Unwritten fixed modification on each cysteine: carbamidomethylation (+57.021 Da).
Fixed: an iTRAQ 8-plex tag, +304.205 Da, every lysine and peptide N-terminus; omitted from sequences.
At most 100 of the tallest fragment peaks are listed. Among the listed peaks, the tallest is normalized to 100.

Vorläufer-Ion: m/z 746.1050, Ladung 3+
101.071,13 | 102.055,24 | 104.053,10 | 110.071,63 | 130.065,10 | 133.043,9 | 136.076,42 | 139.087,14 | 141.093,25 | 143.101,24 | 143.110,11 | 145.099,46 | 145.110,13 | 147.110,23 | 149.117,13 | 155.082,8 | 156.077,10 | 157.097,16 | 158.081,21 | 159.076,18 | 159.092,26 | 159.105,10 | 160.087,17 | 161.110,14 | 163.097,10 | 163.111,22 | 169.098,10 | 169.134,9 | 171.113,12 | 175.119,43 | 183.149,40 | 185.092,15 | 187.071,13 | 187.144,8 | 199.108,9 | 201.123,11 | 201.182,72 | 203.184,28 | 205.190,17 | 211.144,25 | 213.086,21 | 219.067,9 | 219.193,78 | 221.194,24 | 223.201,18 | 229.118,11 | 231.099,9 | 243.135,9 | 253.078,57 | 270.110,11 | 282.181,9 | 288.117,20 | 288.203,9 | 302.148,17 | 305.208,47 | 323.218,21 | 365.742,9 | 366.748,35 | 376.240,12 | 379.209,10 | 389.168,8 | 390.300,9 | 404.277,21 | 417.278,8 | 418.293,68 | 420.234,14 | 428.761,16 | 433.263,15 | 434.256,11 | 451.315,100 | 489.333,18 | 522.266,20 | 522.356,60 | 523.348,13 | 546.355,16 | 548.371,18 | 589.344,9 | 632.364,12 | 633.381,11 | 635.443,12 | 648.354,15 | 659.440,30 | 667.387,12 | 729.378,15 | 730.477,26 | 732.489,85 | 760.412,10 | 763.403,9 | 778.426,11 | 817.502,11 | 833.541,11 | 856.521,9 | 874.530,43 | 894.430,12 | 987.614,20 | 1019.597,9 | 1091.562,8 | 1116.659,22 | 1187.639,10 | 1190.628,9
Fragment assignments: 102.055 [imm. E], 270.110 [int ETG-H2O], 282.181 [int PIA], 288.117 [int ETG], 366.748 [y4²⁺], 389.168 [int TGET], 390.300 [a1], 417.278 [y5²⁺], 418.293 [b1], 451.315 [y1], 489.333 [b2], 522.356 [y2], 546.355 [b3], 635.443 [y3], 659.440 [b4], 730.477 [b5], 732.489 [y4], 817.502 [b6], 833.541 [y5], 856.521 [b7-H2O], 874.530 [b7], 987.614 [b8], 1019.597 [y7], 1116.659 [b9]
Candidate: IAGLASGLETGETPIAK
Certainty: firm
Elemental formula: C85[13C]14H170N24[15N]2O31; Explained intensity: 32%; Bond coverage: 15 of 16; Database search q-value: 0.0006; Neutral mass: 2235.293 Da

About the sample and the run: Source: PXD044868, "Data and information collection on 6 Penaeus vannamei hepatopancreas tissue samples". Sample origin: Penaeus vannamei. Cleavage enzyme: trypsin. The data come from Q Exactive HF.